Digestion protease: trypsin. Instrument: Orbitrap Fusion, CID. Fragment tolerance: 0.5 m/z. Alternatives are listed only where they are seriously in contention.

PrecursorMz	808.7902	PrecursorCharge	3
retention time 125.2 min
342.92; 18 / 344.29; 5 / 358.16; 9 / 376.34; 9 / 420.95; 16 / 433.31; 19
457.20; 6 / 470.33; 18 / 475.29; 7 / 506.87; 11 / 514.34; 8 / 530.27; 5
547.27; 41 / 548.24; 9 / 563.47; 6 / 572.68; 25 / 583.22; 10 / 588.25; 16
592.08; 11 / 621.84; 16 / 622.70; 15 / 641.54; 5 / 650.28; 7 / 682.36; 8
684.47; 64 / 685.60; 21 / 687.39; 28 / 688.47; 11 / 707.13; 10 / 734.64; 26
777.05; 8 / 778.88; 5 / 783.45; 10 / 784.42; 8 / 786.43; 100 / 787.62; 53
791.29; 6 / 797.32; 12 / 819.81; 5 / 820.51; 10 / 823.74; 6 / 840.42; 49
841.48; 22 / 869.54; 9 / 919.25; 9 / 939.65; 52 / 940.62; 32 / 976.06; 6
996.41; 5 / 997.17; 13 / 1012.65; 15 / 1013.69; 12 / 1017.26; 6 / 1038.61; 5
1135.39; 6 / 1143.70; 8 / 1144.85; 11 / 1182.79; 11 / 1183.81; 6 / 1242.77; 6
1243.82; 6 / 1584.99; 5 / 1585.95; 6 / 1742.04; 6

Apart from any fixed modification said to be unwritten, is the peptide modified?
Yes. Modification entry: a TMT 6/10/11-plex tag on the N-terminus and a TMT 6/10/11-plex tag on K19.

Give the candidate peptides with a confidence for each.
[TMT6plex]-NMIVVPEMVGSVVGVHNGK[TMT6plex] (99%)

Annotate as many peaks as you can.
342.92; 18 y4 2+ / 344.29; 5 b1 / 358.16; 9 y1-H2O / 376.34; 9 y1 / 420.95; 16 y6 2+ / 433.31; 19 y2
457.20; 6 b2-H2O / 470.33; 18 y7 2+ / 475.29; 7 b2 / 506.87; 11 b7 2+ / 514.34; 8 none / 530.27; 5 y3-NH3
547.27; 41 y3 / 548.24; 9 y3 isotope / 563.47; 6 y9 2+ / 572.68; 25 none / 583.22; 10 none / 588.25; 16 b3
592.08; 11 y10 2+ / 621.84; 16 b9 2+ / 622.70; 15 none / 641.54; 5 none / 650.28; 7 b10 2+ / 682.36; 8 none
684.47; 64 y4 / 685.60; 21 y4 isotope / 687.39; 28 b4 / 688.47; 11 b4 isotope / 707.13; 10 y12 2+ / 734.64; 26 b12-H2O 2+
777.05; 8 none / 778.88; 5 none / 783.45; 10 y5 / 784.42; 8 none / 786.43; 100 b5 / 787.62; 53 b5 isotope
791.29; 6 none / 797.32; 12 none / 819.81; 5 y14 2+ / 820.51; 10 none / 823.74; 6 none / 840.42; 49 y6
841.48; 22 y6 isotope / 869.54; 9 y15 2+ / 919.25; 9 y16 2+ / 939.65; 52 y7 or b16 2+ / 940.62; 32 none / 976.06; 6 none
996.41; 5 b17 2+ / 997.17; 13 none / 1012.65; 15 b7 / 1013.69; 12 b7 isotope / 1017.26; 6 none / 1038.61; 5 y8
1135.39; 6 none / 1143.70; 8 b8 / 1144.85; 11 none / 1182.79; 11 y10 / 1183.81; 6 y10 isotope / 1242.77; 6 b9
1243.82; 6 none / 1584.99; 5 b13 / 1585.95; 6 none / 1742.04; 6 none

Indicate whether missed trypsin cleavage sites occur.
None present.